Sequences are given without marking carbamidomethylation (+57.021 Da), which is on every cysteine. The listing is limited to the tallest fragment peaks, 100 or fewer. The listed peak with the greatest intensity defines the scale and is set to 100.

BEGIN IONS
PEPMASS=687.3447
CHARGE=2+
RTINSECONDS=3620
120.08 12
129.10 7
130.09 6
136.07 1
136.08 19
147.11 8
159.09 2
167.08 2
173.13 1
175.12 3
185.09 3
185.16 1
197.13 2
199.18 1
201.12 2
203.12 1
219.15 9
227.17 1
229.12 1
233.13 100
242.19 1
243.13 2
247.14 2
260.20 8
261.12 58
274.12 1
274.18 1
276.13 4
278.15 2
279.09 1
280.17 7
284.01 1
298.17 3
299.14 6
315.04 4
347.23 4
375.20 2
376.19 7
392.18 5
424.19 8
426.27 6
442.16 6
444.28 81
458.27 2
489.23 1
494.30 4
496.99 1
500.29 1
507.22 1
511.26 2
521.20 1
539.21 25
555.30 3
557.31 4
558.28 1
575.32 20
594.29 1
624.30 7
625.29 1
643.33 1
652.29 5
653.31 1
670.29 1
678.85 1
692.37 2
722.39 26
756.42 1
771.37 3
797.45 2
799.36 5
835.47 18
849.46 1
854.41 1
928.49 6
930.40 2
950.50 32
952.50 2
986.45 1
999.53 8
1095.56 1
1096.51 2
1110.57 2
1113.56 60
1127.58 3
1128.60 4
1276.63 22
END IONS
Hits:
1. PYYDLFMPSLK [70%]
2. PYYDIFMPSLK [25%]
Mass alone cannot separate the I and L versions.
Peaks accounted for (best match):
ion	m/z
immonium F	120.08
y1-18	129.10
y1-17	130.09
immonium Y	136.08
y1	147.11
internal-PS-18	167.08
internal-SL-28	173.13
internal-PS	185.09
internal-SL	201.12
internal-DL	229.12
a2	233.13
y2-18	242.19
y2	260.20
b2	261.12
internal-YD	279.09
internal-PSL-18	280.17
internal-PSL	298.17
y3	347.23
internal-DLF	376.19
internal-YDL	392.18
b3	424.19
y4-18	426.27
internal-YYD	442.16
y4	444.28
internal-DLFM	507.22
b4-18	521.20
b4	539.21
y5-18	557.31
y5	575.32
a5	624.30
b5	652.29
y6	722.39
a6	771.37
b6	799.36
y7	835.47
b7	930.40
y8	950.50
y9-18	1095.56
y9	1113.56
y10	1276.63

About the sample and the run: The specimen is from Homo sapiens. MS2 fragmentation method: HCD.